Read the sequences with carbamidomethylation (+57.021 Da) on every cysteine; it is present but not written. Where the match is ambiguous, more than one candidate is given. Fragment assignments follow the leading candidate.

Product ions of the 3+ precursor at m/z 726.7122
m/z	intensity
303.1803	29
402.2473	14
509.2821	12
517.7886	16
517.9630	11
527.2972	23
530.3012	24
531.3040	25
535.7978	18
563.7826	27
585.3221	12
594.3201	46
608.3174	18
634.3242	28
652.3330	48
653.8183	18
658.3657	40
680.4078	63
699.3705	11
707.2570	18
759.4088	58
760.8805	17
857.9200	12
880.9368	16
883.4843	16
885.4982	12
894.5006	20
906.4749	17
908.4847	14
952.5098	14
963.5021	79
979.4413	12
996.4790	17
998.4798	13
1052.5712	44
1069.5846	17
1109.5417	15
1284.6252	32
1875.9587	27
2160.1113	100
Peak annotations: 303.18 is y2 | 402.25 is y3 | 517.79 is b11-H2O^2 | 530.30 is y4 | 563.78 is y9^2 | 608.32 is b12^2 | 658.37 is y5 | 680.41 is b7 | 759.41 is y6 | 760.88 is b15^2 | 894.50 is b9 | 906.47 is y7 | 963.50 is y8 | 1052.57 is b11 | 1109.54 is y9-NH3 | 1284.63 is y11 | 1875.96 is b18
Best match: KAQAPALVDTGYGFTQQVQR - 0.99
Calculated mass: 2177.1229 Da
Matched intensity: 51%
Backbone bonds with an ion: 10 of 19
Protein: Signal peptidase I (CCNA_01629, A0A0H3C8K1)
Residues whose order the peaks leave open: K1-L7, V8-D9, T10-G11, Q19-R20

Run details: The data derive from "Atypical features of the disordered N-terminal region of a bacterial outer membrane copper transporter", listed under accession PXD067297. Origin (species): Caulobacter vibrioides NA1000. Sample conditions: strain: NA1000; medium: PYE. Enzyme used for proteolysis: trypsin. The peptides were measured on timsTOF Pro.